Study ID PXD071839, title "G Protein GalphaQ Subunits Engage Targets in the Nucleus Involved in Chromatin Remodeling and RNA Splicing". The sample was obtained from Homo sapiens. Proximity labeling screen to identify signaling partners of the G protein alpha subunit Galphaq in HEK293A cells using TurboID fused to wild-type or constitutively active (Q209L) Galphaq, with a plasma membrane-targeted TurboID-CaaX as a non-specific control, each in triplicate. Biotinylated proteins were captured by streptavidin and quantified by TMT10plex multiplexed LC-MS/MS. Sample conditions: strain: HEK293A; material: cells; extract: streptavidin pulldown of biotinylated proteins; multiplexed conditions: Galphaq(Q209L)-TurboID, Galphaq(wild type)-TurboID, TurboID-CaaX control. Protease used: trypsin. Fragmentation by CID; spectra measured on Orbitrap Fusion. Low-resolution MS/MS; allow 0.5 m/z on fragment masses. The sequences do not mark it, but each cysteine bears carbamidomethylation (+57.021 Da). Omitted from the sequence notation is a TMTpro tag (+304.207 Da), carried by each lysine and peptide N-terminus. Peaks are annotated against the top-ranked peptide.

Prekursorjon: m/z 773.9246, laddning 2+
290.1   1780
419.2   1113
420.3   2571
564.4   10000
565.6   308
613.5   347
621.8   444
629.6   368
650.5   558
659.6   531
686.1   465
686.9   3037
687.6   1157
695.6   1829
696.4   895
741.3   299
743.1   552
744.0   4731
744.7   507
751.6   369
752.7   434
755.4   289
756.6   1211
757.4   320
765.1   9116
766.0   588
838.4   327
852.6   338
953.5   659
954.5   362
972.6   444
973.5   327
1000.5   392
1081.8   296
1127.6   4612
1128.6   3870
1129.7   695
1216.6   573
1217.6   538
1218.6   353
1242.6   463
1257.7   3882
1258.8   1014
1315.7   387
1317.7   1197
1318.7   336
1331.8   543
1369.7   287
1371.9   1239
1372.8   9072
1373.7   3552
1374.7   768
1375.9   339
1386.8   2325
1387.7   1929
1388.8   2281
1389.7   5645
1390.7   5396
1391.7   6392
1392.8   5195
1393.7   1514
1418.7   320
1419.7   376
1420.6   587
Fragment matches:
290.1  y2+
419.2  y3+
420.3  b1+
564.4  y6++
686.9  b6++
765.1  parent-H2O++
852.6  b2+
1127.6  y6+
1257.7  b5+
1258.8  b5+ isotope
1372.8  b6+
1373.7  b6+ isotope
Interpretation: DKFEEDR
How sure: 0.90
Chemical formula: C55[13C]14H109N13[15N]4O22
Precursor error: +4.0 ppm
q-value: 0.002
From protein: Acetyl-CoA carboxylase 1 (ACACA, Q13085)
Organism: Homo sapiens
Observed mass: 1545.835 Da